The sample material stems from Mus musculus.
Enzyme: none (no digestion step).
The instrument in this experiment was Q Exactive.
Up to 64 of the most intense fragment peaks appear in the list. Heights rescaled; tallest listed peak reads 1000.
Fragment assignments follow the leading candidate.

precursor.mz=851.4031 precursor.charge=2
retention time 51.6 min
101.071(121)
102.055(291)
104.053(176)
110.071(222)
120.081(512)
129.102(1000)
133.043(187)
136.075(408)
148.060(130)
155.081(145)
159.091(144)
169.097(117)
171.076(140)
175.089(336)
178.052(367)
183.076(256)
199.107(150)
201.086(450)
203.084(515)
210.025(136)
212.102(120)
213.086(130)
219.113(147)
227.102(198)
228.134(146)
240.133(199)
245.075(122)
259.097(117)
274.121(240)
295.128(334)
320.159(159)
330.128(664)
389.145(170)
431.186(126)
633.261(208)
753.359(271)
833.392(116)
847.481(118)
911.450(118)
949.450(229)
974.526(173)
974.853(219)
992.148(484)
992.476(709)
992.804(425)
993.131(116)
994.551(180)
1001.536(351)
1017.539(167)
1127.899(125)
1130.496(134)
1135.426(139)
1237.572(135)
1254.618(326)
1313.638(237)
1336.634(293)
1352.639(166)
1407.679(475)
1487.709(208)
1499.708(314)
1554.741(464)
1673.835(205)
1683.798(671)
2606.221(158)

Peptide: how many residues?
It has 15 residues.

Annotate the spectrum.
102.055 → imm E
104.053 → imm M
120.081 → imm F
133.043 → imm C(cam)
148.060 → y1
175.089 → a2
203.084 → b2
274.121 → b3
295.128 → y2
389.145 → b4
753.359 → y6
949.450 → b9
994.551 → y8
1237.572 → b11
1313.638 → y11
1336.634 → b12
1407.679 → b13
1499.708 → y13
1554.741 → b14

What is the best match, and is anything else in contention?
  MAADGDFKIKC[Carbamidomethyl]VAFE	99%

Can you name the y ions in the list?
y1, y2, y6, y8, y11 and y13.

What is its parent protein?
Galectin-1 (Lgals1, P16045), residues 121 to 135.

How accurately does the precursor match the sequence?
From the calculated m/z, 851.4024, an error of +0.8 ppm follows.